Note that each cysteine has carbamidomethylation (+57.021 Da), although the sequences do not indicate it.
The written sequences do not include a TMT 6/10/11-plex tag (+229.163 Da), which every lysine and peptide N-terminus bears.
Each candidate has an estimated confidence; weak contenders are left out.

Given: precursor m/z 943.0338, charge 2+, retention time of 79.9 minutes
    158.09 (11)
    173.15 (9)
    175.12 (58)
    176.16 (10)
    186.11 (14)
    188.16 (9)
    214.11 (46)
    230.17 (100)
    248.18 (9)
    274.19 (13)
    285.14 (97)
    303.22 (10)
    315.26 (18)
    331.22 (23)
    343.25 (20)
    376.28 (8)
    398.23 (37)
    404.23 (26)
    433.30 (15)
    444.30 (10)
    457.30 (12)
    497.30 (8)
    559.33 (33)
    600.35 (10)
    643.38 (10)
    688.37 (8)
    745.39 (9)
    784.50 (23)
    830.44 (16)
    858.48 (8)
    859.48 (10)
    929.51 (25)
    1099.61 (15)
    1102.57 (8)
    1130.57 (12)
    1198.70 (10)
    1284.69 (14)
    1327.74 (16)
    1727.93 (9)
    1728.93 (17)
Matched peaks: 175.12 [y1 +R]; 784.50 [y7]; 331.22 [b1 +T]; 444.30 [b2 +L]; 559.33 [b3 +D]; 688.37 [b4 +E]; 745.39 [b5 +G]; 858.48 [b6 +L]; 929.51 [b7 +A]; 158.09 [y1-NH3]; 303.22 [a1]; 230.17 [whole tag]
ID: TLDEGLAGDNVGLLLR
Reliability: firm, 99%
Theoretical neutral mass: 1884.0519 Da
Explained intensity: 39%
Cleavages seen: 9 of 15
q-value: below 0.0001
Protein's organism: Synechococcus elongatus
Measured neutral mass: 1884.053 Da
Residues the ladder does not order: G8-D9, N10-L15

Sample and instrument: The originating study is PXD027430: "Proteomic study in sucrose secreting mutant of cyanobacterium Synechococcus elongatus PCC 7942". This one is from Synechococcus elongatus PCC 7942 = FACHB-805. Recorded for this sample: strain: PCC 7942. Cleavage enzyme: trypsin. The experiment used Q Exactive HF as its mass spectrometer.